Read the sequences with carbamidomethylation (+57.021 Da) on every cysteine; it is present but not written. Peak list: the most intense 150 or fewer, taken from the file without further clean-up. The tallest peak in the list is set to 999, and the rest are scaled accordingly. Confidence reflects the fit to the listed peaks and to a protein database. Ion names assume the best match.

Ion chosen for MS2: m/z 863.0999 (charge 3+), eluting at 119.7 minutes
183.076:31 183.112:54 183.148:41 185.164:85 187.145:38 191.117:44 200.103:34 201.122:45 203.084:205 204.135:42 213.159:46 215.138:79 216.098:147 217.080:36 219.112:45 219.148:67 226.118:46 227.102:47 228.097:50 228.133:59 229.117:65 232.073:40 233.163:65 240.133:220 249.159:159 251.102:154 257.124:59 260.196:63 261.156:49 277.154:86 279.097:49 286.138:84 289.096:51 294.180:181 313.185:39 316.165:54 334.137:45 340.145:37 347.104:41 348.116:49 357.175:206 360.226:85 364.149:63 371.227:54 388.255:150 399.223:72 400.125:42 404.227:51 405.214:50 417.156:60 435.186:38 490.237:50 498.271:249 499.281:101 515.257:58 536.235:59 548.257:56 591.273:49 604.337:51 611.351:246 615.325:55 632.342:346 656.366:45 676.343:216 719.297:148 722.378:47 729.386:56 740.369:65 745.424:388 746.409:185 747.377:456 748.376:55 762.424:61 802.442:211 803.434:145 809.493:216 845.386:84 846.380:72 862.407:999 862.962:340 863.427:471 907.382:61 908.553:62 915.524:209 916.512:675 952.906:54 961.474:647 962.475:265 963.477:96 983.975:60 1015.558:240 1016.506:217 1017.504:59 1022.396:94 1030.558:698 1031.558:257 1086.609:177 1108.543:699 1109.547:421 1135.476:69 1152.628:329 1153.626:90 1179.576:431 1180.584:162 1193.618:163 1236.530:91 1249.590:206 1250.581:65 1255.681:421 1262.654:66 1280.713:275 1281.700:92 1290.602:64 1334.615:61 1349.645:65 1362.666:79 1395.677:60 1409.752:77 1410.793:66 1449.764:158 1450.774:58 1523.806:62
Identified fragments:
| m/z | ion |
|---|---|
| 260.196 | y2 +LK |
| 388.255 | y3 +Q |
| 676.343 | y5 +CQ |
| 747.377 | y6 +A |
| 961.474 | y8 +VD |
| 1108.543 | y9 +F |
| 1179.576 | y10 +A |
| 404.227 | b3 +KFQ |
| 632.342 | b5 +EV |
| 745.424 | b6 +I |
| 802.442 | b7 +G |
| 915.524 | b8 +I |
| 1030.558 | b9 +D |
| 1193.618 | b10 +Y |
| 740.369 | b13(2+) +SQA |
| 371.227 | y3-NH3 |
| 499.281 | y4-NH3 |
| 845.386 | y7-NH3 |
| 1290.602 | y11-NH3 |
| 515.257 | b4-H2O |
| 1262.654 | b11-H2O |
| 286.138 | internal GID |
| 347.104 | internal DAC |
| 357.175 | internal QEV |
| 399.223 | internal EVIG |
| 417.156 | internal CQQ |
| 748.376 | y6 M+1 |
| 962.475 | y8 M+1 |
| 963.477 | y8 M+2 |
| 1031.558 | b9 M+1 |
| 1109.547 | y9 M+1 |
| 1180.584 | y10 M+1 |
Call: KFQEVIGIDYSQAFVDACQQLK (prob. 0.99)
Mods: only the fixed ones
Formula: C116H179N29O36S
Calculated monoisotopic mass: 2586.2788 Da
Share of listed intensity explained: 40%
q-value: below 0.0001
Taxon: Mytilus edulis
Order taken from the database: K1-Q3, E4-V5, S11-Q12, V15-D16, C18-Q19, L21-K22

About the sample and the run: organism=Mytilus edulis. Sample details: material: digestive gland mitochondria; extract: phosphoprotein enrichment; treatment: hypoxia-reoxygenation (10 min anoxia, 15 min reoxygenation). Proteins were digested with trypsin. Spectra were acquired on Q Exactive.